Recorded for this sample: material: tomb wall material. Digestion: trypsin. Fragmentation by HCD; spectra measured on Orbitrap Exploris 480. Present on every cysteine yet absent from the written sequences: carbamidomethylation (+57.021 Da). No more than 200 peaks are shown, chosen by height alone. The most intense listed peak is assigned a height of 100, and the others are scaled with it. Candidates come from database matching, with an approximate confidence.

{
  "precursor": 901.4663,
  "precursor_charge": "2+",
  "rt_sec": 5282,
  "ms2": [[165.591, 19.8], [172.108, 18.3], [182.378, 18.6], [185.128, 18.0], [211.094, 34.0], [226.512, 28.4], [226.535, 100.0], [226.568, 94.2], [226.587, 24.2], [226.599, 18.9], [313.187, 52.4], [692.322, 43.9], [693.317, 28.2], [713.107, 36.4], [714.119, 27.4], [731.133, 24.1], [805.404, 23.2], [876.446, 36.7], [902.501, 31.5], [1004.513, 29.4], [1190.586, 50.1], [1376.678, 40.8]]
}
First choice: LAQLWWQAIGDASSGAK
Confidence in the match: 0.99
PTMs: none; Elemental formula: C82H124N22O24; Mass error: +1.2 ppm; Share of listed intensity explained: 37%; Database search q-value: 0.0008; Measured neutral mass: 1800.918 Da; Residues the ladder does not order: L1-A2, G10-K17
Assigned peaks:
y8 692.32
y9 805.40
y10 876.45
y11 1004.51
y12 1190.59
y13 1376.68
b2 185.13
b3 313.19